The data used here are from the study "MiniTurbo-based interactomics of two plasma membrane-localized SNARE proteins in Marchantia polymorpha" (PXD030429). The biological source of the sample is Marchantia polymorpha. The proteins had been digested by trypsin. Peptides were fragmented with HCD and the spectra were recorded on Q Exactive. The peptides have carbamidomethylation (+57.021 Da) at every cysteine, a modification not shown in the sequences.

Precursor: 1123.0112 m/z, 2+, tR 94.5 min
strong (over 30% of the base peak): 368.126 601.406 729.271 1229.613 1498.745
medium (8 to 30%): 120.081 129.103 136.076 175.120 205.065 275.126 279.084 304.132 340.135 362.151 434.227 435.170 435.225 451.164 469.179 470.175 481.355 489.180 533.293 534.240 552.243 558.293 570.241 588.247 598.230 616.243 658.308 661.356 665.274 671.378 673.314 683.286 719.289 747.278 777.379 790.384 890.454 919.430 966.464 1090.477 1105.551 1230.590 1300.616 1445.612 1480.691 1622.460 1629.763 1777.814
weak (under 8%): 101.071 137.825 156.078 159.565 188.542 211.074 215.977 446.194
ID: M(ox)GYTFMPTAPNVEEGAVEASK (prob. 99%)
Modifications: oxidation on M1
Theoretical neutral mass: 2244.0079 Da
Share of listed intensity explained: 59%
Bonds covered: 12 of 20
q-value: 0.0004
Measured neutral mass: 2244.008 Da
Ion assignments:
mz,ion
120.08,immonium F
129.10,y(1)-H2O
136.08,immonium Y
205.07,b(2)
340.14,a(3)
368.13,b(3)
434.23,y(4)
451.16,b(4)-H2O
469.18,b(4)
533.29,y(5)
552.24,b(5)-CH4SO
588.25,a(5)
598.23,b(5)-H2O
616.24,b(5)
661.36,y(7)
683.29,b(6)-CH4SO
719.29,a(6)
729.27,b(6)-H2O
747.28,b(6)
790.38,y(8)
919.43,y(9)
1229.61,y(12)
1300.62,y(13)
1498.75,y(15)
1629.76,y(16)